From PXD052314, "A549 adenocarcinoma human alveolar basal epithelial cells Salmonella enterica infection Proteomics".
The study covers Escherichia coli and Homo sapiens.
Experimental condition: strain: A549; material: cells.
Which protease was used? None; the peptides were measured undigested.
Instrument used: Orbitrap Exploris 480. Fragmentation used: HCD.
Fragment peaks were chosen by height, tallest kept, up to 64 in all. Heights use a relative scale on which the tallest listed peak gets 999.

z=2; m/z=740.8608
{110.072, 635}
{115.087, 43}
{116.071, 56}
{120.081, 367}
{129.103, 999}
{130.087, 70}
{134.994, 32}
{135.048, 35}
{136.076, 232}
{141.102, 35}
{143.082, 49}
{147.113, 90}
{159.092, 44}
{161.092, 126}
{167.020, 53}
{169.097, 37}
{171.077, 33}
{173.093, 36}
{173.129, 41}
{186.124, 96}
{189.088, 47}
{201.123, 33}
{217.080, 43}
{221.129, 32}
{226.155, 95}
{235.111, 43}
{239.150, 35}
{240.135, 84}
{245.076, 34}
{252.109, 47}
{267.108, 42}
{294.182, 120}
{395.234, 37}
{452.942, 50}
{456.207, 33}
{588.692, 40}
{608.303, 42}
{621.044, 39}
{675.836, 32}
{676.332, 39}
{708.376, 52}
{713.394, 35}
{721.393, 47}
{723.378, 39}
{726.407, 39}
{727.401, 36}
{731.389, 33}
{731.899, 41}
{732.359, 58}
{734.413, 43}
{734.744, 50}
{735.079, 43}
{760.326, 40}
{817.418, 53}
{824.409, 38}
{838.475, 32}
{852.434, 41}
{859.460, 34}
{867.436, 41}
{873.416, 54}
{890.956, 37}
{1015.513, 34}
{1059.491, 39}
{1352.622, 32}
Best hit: KSSYYMIGEQKF (prob. 99%)
Modified residues: none
Elemental formula: C68H101N15O20S
Precursor mass error: +0.2 ppm
Matched intensity: 21%
Cleavages seen: 6 of 11
Source protein: Nicotinamide N-methyltransferase (NNMT, P40261)
Position in protein: 200-211
Organism: Homo sapiens
Order not shown by the fragments: S2-Y5, G8-E9, K11-F12
Peaks accounted for:
F immonium 120.08
Y immonium 136.08
y2 294.18
y5 608.30
y6 721.39
prec-17^2+ 732.36
b6 760.33
y7 852.43
b7 873.42
b9 1059.49
y11 1352.62